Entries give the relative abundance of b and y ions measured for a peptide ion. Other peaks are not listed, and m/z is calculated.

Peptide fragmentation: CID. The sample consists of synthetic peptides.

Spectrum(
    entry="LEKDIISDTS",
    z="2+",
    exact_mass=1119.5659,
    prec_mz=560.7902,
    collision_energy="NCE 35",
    mz_array=[207.098, 243.134, 322.124, 356.716, 371.229, 409.157, 457.745, 486.256, 504.248, 508.269, 522.241, 599.340, 635.325, 712.424, 750.352, 799.456, 878.447, 914.483, 1007.489, 1015.531],
    intensity_array=[90, 90, 70, 10, 20, 210, 70, 100, 60, 909, 230, 330, 30, 999, 50, 190, 250, 260, 20, 40],
    annotation=["y(2)", "b(2)", "y(3)", "b(6) 2+", "b(3)", "y(4)", "b(8) 2+", "b(4)", "y(9) 2+", "b(9) 2+", "y(5)", "b(5)", "y(6)", "b(6)", "y(7)", "b(7)", "y(8)", "b(8)", "y(9)", "b(9)"]
)

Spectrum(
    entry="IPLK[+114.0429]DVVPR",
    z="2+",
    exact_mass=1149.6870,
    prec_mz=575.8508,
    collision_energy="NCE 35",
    mz_array=[175.119, 211.144, 272.172, 324.228, 371.240, 414.240, 470.309, 470.782, 519.309, 566.366, 585.336, 681.393, 780.461, 827.473, 879.530, 940.557, 1037.610],
    intensity_array=[10, 20, 150, 10, 60, 20, 170, 30, 999, 240, 90, 80, 40, 80, 130, 70, 20],
    annotation=["y(1)", "b(2)", "y(2)", "b(3)", "y(3)", "y(6) 2+", "y(4)", "y(7) 2+", "y(8) 2+", "b(4)", "y(5)", "b(5)", "b(6)", "y(6)", "b(7)", "y(7)", "y(8)"]
)

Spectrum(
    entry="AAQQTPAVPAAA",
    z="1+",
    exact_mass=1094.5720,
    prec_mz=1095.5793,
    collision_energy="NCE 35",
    mz_array=[329.182, 500.246, 596.340, 668.336, 697.388, 767.405, 825.446, 935.495, 953.505, 1006.532],
    intensity_array=[10, 30, 110, 20, 30, 999, 10, 70, 20, 180],
    annotation=["y(4)", "b(5)", "y(7)", "b(7)", "y(8)", "b(8)", "y(9)", "b(10)", "y(10)", "b(11)"]
)

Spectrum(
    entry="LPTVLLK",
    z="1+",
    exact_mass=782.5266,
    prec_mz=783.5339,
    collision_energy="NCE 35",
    mz_array=[260.197, 312.192, 373.281, 411.260, 472.349, 524.344, 573.397, 637.428, 670.450],
    intensity_array=[40, 50, 210, 729, 200, 999, 160, 739, 150],
    annotation=["y(2)", "b(3)", "y(3)", "b(4)", "y(4)", "b(5)", "y(5)", "b(6)", "y(6)"]
)